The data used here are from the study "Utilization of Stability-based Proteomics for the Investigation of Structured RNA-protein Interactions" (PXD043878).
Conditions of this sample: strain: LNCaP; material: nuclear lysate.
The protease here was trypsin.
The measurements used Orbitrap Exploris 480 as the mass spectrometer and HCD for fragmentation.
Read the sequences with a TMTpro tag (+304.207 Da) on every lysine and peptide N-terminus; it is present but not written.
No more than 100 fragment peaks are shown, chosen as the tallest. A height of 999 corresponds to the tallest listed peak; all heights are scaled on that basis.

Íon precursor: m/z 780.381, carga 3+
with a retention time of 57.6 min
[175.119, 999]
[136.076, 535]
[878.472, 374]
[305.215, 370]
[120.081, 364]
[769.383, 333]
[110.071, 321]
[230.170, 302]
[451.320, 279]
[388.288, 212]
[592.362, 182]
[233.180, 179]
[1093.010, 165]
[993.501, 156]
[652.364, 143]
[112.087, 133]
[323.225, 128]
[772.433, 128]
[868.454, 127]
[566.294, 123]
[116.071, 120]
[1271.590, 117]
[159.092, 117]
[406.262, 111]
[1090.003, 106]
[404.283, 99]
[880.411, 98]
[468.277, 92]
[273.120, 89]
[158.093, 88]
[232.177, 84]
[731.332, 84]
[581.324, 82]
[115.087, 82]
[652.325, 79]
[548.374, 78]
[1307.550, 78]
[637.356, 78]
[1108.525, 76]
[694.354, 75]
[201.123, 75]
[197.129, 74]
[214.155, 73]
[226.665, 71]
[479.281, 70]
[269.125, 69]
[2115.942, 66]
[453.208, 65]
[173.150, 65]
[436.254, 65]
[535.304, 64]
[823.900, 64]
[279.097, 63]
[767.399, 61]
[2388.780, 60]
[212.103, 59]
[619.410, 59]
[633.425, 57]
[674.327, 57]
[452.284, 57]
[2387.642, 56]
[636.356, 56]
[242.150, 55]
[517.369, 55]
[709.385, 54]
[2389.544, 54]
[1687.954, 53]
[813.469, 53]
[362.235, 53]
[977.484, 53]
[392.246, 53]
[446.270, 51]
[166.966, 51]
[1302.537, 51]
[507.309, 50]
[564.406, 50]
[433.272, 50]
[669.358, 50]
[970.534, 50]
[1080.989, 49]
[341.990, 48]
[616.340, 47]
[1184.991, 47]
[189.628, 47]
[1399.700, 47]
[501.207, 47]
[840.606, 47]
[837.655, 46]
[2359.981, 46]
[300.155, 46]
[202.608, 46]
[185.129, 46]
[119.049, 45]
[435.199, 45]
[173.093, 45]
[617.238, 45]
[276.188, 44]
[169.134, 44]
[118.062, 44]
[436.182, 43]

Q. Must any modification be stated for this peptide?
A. None.

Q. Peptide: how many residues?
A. It has 16 residues.

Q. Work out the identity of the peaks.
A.
ion	m/z
imm. R-NH3	112.087
imm. F	120.081
imm. Y	136.076
y1-NH3	158.093
y1	175.119
y2-NH3	273.120
DAI internal	300.155
whole tag	305.215
y3-H2O	435.199
y3-NH3	436.182
b1	452.284
y3	453.208
y4	566.294
b2	581.324
b3	652.364
y5	694.354
b9^2	731.332
y7	878.472
y8	993.501
y9	1108.525
y10	1271.590

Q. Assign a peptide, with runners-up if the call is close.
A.
1) FEAMERYDDAIQLYDR (confidence 99%)

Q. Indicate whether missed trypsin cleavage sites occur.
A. missed=1; after R6.

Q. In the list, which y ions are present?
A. y1, y3, y4, y5, y7, y8, y9 and y10.

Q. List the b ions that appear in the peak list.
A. b1, b2, b3 and b9.